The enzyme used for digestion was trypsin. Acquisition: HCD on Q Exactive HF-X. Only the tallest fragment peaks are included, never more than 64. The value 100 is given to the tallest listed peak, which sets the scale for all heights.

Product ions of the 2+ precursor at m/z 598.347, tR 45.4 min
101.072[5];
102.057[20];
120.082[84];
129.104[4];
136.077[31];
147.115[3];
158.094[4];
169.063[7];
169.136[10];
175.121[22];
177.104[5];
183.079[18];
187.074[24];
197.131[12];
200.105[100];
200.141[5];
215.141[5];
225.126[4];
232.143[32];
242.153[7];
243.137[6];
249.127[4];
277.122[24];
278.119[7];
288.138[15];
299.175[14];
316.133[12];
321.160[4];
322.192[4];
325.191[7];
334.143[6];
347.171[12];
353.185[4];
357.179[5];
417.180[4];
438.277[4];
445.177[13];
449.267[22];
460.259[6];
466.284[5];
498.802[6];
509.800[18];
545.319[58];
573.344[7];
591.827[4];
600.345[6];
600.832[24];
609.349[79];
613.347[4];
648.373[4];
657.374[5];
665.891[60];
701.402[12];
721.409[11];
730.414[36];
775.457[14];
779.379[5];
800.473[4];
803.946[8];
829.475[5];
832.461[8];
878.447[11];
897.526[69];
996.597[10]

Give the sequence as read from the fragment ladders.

Converting the precursor at m/z 598.347 (2+) to neutral mass gives 1194.679 Da.

y ladder as read from the C-terminus, with water plus a proton (19.018) as the base:
y1 175.121: +156.103 = R
y2 232.143: +57.022 = G
y3 347.171: +115.028 = possibly D
y4 460.259: +113.088 = L/I
y5 573.344: +113.085 = L/I
y6 701.402: +128.058 = Q
y7 800.473: +99.071 = V
y8 897.526: +97.053 = P
y9 996.597: +99.071 = V
From the last y ion to the whole peptide (MH+): 199.09 = possibly A + Q

Here is the b series, read from the N-terminus and starting from a proton (1.007):
b2 200.105: +199.098 = possibly A + Q
b3 299.175: +99.070 = V

Result: <199.098>VPVQLL<115.028>GR, incomplete where a mass is shown. Mass does not tell L from I, so L stands for either.

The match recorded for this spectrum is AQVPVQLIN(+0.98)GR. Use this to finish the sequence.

AQ weighs 199.096, for the gap of 199.098.
N(+0.98) weighs 115.027, for the gap of 115.028.
Peptide mass: 1194.672 Da (calculated).

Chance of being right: 99%
Annotation: 175.121 (y1+), 232.143 (y2+), 347.171 (y3+), 460.259 (y4+), 573.344 (y5+), 701.402 (y6+), 800.473 (y7+), 897.526 (y8+), 449.267 (y8++), 996.597 (y9+), 498.802 (y9++), 200.105 (b2+), 299.175 (b3+), 158.094 (y1-NH3+), 183.079 (b2-NH3+), 325.191 (internal QVP), 438.277 (internal PVQL), 101.072 (immonium Q)